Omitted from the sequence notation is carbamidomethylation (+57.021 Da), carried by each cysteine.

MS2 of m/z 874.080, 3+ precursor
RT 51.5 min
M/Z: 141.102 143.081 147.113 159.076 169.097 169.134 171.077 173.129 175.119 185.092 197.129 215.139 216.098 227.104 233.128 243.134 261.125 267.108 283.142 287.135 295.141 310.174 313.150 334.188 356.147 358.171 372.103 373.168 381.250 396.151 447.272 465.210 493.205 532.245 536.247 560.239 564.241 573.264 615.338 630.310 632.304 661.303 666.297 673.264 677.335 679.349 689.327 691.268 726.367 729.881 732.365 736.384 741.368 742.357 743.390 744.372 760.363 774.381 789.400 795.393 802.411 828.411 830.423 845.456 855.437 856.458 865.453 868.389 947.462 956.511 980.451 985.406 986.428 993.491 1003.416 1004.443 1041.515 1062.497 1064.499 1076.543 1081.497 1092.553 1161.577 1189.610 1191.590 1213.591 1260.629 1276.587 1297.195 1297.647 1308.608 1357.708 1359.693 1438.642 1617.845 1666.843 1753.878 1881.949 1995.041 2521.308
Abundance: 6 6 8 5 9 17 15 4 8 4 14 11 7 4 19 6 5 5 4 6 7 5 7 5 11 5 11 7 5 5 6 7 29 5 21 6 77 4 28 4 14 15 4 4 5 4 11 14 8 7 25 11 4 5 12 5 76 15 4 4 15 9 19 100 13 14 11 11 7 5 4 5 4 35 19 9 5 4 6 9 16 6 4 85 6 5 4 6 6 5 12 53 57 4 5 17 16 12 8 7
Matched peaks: [(147.113, "y1 +K"), (615.338, "y5"), (743.390, "y6 +Q"), (830.423, "y7 +S"), (993.491, "y8 +Y"), (1092.553, "y9 +V"), (1189.610, "y10 +P"), (1260.629, "y11 +A"), (1357.708, "y12 +P"), (679.349, "y12++"), (1617.845, "y14 +PY"), (159.076, "b2 +SA"), (216.098, "b3 +G"), (287.135, "b4 +A"), (560.239, "b7 +SGE"), (691.268, "b8 +M"), (1003.416, "b11 +PSQ"), (726.367, "y6-NH3"), (673.264, "b8-H2O"), (985.406, "b11-H2O"), (868.389, "parent-NH3+++"), (295.141, "int(PSQ-H2O)"), (313.150, "int(PSQ)"), (356.147, "int(PEE)"), (573.264, "int(PSQPY)")]
Candidate: SAGASGEMPSQPYPAPVYSQPEELK
Confidence: very strong, 99%
Other contenders: none found
PTMs: none; Elemental formula: C115H174N28O40S; Calculated monoisotopic mass: 2619.2163 Da; Backbone bonds with an ion: 15 of 24; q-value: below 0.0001; Species: Homo sapiens; Observed mass: 2619.218 Da; Residues the ladder does not order: S1-A2, S5-E7, P9-Q11, P12-Y13, P21-L24

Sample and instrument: The sample material stems from Homo sapiens. Digestion enzyme: trypsin.